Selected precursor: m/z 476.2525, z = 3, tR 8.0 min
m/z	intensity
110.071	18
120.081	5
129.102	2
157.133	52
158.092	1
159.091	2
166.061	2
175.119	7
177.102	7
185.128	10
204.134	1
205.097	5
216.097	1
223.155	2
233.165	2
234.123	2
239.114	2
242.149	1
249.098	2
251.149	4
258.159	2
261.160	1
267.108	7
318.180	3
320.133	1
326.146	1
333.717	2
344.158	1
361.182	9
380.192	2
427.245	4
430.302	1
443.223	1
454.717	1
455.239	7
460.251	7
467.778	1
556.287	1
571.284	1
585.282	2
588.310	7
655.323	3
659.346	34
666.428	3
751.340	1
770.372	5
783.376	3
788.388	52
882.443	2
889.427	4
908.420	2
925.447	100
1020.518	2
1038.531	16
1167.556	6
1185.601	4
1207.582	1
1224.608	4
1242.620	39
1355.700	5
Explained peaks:
- y_8, 925.45
- y_7, 788.39
- a_2, 157.13
- y_11, 1242.62
- y_6, 659.35
- H immonium, 110.07
- y_9, 1038.53
- b_2, 185.13
- y_3, 361.18
- y_1, 175.12
- internal-GFIH, 455.24
- y_4, 460.25
- internal-HE, 267.11
- y_5, 588.31
- internal-GF-CO, 177.10
- internal-GF, 205.10
- y_12, 1355.70
- F immonium, 120.08
- y_7-H2O, 770.37
- internal-IH, 251.15
- y_11-H2O, 1224.61
- y_10, 1185.60
- internal-LGF, 318.18
- internal-FI-CO, 233.17
- y_8-NH3, 908.42
- internal-IH-CO, 223.16
- internal-HE-CO, 239.11
- y_9-H2O, 1020.52
- internal-IHE, 380.19
- internal-HE-H2O, 249.10
- y_8-NH3(2+), 454.72
- b_3, 242.15
- y_5-NH3, 571.28
- y_1-NH3, 158.09
- y_3-NH3, 344.16
- y_4-NH3, 443.22
- internal-FI, 261.16
Best match: ALGFIHEAQVGER
How sure: 0.99
Modified residues: none
Theoretical neutral mass: 1425.7365 Da
Error: -0.6 ppm
Intensity explained: 90%
Precursor neutral mass: 1425.736 Da
Residues the ladder does not order: G11-E12

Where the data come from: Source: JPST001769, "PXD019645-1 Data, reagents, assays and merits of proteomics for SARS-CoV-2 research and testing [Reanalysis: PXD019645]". enzyme=trypsin. Run on Orbitrap Fusion Lumos.